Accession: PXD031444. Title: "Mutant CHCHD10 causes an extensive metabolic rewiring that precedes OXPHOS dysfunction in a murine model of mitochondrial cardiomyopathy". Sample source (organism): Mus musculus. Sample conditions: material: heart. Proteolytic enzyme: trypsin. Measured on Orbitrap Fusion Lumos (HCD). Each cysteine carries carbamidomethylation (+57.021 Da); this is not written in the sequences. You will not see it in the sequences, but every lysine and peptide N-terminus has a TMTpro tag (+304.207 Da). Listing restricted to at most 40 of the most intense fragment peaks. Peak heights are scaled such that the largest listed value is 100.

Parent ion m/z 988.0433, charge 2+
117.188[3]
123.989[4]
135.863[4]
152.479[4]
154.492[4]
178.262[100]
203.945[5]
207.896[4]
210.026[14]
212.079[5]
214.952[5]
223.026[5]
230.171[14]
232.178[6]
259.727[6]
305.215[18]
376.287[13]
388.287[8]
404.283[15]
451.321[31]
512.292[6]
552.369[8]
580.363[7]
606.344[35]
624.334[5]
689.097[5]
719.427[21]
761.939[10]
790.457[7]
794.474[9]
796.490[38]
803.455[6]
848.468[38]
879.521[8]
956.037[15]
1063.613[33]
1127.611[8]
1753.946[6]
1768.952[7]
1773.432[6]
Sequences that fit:
#1 VSDIEPSM[Oxidation]PFTK, probability 99%
Modifications: oxidation on M8
Chemical formula: C76[13C]14H145N15[15N]4O27S
Monoisotopic mass: 1974.0629 Da
Mass error: +4.6 ppm
Backbone bonds with an ion: 7 of 11
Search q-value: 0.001
Protein match: Presequence protease, mitochondrial (Pitrm1, Q8K411)
Location: 562-573
Order taken from the database: S2-D3, P6-M8, P9-F10
Ion assignments:
| m/z | ion |
|---|---|
| 305.215 | whole tag |
| 376.287 | a1 |
| 404.283 | b1 |
| 451.321 | y1 |
| 552.369 | y2 |
| 606.344 | b3 |
| 719.427 | b4 |
| 796.490 | y4 |
| 848.468 | b5 |
| 956.037 | parent-CH4SO++ |
| 1063.613 | y7-CH4SO |
| 1127.611 | y7 |